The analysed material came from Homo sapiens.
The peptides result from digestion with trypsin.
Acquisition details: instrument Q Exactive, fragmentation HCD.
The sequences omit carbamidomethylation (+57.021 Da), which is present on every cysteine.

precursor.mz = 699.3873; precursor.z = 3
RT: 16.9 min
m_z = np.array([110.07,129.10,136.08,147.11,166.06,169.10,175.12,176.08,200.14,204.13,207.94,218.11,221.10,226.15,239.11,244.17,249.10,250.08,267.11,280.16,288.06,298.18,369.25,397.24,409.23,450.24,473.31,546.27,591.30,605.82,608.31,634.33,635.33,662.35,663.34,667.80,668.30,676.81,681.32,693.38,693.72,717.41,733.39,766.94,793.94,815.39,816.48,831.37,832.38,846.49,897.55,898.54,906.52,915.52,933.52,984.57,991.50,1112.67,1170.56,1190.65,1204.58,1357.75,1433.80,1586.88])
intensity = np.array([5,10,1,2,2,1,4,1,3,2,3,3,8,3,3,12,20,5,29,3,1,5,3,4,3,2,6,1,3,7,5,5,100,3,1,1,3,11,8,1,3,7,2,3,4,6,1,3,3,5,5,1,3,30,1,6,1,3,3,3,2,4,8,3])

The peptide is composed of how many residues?
19 residues in total.

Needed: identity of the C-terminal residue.
The residue is lysine (K).

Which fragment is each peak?
m/z 110.07: imm(H)
m/z 129.10: y1-H2O
m/z 147.11: y1
m/z 226.15: y2-H2O
m/z 239.11: a2
m/z 244.17: y2
m/z 249.10: b2-H2O
m/z 267.11: b2
m/z 280.16: int PTV-H2O
m/z 298.18: int PTV
m/z 397.24: int PTVV
m/z 450.24: int PSHK
m/z 473.31: y4
m/z 546.27: b5-H2O
m/z 591.30: b11-H2O^2+
m/z 634.33: int PSHKSP
m/z 663.34: b6
m/z 693.38: parent-H2O^3+
m/z 693.72: parent-NH3^3+
m/z 717.41: y13^2+
m/z 766.94: y14^2+
m/z 816.48: y15^2+
m/z 897.55: y8
m/z 906.52: y17-H2O^2+
m/z 915.52: y17^2+
m/z 984.57: y9
m/z 1112.67: y10
m/z 1433.80: y13

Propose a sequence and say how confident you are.
EHPTVVPSHKSPVLDTKPK
Confidence in the match: 99%
Runners-up: nothing close

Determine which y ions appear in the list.
y1, y2, y4, y8, y9, y10, y13, y14, y15 and y17.

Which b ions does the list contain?
b2 and b6.

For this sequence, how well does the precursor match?
Computed m/z 699.3881, giving -1.2 ppm error.